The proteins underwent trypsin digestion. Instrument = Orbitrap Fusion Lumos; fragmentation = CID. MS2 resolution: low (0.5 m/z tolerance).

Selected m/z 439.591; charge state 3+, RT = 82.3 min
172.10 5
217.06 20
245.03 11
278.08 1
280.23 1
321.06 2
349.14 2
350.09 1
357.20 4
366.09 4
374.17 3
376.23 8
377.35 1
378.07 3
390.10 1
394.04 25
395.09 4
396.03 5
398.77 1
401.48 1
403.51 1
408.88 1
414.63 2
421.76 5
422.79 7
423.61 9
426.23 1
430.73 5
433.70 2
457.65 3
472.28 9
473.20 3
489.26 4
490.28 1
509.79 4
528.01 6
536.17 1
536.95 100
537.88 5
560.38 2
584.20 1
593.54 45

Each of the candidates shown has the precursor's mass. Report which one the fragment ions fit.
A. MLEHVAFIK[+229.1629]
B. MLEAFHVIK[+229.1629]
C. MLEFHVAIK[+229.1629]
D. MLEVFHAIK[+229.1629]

Answer: D

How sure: very strong, 99%
Explained peaks: a2 217.06, b2 245.03, b3 374.17, y1 376.23, y1 13C 377.35, y5²⁺ 422.79, y6²⁺ or y2-NH3 472.28, y2 489.26, y2 13C 490.28, y7²⁺ 536.95, y8²⁺ 593.54